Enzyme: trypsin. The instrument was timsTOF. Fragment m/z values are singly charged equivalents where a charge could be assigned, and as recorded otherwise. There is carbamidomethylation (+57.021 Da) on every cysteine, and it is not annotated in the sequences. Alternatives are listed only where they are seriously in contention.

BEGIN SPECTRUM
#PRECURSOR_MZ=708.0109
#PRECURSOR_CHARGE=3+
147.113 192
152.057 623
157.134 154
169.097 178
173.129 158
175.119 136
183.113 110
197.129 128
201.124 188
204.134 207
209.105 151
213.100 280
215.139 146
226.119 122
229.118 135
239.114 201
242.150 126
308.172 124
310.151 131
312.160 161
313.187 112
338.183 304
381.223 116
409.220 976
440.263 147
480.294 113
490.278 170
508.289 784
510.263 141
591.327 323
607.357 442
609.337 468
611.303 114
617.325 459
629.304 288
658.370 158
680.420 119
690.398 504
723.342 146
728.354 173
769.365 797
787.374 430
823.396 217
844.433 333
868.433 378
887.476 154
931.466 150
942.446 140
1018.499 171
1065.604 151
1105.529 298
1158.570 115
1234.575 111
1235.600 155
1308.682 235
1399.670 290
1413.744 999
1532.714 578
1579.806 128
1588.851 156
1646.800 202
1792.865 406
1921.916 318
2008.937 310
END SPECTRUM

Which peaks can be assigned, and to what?
a2 (173.129); y1 (175.119); b2-H2O (183.113); b2 (201.124); b11++ (617.325); y12++ (723.342); y14++ (823.396); y9 (1158.570); y13 (1532.714); y15 (1792.865); y16 (1921.916); y17 (2008.937)

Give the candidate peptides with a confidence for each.
LSEFLSSAEIREEQCAPR, near certain, 99%

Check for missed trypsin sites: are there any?
1 altogether: after R11.

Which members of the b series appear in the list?
b2 and b11.

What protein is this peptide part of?
ATP-binding cassette sub-family C member 8 (Abcc8, B2RUS7), residues 610 to 627 (other genes whose proteins hold it: 1).

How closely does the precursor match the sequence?
By calculation the m/z is 708.0126, which means an error of -2.4 ppm.